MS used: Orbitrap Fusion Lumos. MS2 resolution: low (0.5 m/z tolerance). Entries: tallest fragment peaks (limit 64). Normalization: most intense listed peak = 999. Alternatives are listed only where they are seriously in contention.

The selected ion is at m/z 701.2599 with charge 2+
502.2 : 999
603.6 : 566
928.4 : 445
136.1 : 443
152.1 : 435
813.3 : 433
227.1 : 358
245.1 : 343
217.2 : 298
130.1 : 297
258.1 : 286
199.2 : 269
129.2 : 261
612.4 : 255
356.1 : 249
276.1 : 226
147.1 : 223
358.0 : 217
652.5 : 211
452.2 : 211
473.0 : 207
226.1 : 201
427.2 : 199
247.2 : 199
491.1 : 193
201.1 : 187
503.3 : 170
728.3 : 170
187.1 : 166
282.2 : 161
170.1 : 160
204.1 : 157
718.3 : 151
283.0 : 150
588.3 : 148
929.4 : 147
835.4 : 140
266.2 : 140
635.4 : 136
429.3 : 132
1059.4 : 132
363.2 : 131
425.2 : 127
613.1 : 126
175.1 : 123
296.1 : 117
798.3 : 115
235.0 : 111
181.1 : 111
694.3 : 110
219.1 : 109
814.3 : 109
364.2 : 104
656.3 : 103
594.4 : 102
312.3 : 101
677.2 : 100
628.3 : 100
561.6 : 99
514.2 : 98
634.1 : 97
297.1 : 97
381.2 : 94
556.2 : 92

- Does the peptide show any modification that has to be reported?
  Yes, the peptide is modified: phosphorylation on S6.

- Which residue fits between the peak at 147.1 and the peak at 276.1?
  The residue mass of glutamate (E) is 129.0, which matches the gap of 129.0.

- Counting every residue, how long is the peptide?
  The peptide is 11 residues long.

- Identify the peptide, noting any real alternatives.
  EDMDIS(+79.97)EPEEK
Posterior probability: 0.99

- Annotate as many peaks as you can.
  y1 147.1, b2-H2O 227.1, b2 245.1, y2-H2O 258.1, y2 276.1, b3-H2O 358.0, b4-H2O 473.0, b4 491.1, y4 502.2, y4 iso1 503.3, precursor-H3PO4^2+ 652.5, y6 798.3, y7-H3PO4 813.3, y7-H3PO4 iso1 814.3, y8-H3PO4 928.4, y8-H3PO4 iso1 929.4, y9-H3PO4 1059.4

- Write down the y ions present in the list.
  y1, y2, y4 and y6.

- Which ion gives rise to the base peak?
  The ion observed at m/z 502.2 is y4. It represents the last 4 residues (PEEK), charge 1+.

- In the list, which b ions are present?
  b2 and b4.